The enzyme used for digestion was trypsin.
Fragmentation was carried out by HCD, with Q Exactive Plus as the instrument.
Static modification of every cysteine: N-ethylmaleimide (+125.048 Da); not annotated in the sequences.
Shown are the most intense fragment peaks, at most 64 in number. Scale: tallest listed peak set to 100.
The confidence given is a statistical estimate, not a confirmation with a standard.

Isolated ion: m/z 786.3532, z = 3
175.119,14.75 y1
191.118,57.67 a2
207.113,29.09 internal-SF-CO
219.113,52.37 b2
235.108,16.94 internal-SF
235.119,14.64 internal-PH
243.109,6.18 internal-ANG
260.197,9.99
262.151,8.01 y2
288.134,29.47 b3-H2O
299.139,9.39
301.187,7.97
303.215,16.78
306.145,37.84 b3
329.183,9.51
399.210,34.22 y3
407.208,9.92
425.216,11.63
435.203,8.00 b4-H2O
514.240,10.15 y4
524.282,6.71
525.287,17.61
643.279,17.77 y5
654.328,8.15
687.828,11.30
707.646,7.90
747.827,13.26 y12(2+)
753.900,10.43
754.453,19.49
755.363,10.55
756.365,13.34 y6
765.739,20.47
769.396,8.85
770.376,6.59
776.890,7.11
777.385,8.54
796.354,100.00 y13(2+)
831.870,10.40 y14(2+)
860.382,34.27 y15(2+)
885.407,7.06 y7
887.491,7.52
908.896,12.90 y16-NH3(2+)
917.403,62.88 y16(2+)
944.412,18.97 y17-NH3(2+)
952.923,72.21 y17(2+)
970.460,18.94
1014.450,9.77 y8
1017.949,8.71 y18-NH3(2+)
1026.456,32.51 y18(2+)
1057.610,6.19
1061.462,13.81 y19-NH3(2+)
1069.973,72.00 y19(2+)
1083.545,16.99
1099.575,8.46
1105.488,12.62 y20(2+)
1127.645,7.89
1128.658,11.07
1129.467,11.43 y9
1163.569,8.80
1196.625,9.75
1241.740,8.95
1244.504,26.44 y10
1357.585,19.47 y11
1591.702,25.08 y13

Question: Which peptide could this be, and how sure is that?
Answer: FASFANGAPHLDDEEIEDHSR
Assignment confidence: secure
Probable co-eluting peptide: RVEQQEAELIEM[+15.9949]QDLLDKR (3+), giving y2 (303.215); b6 (770.376); y7 (887.491); b8 (970.460); b9 (1083.545); y9 (1163.569); b10 (1196.625)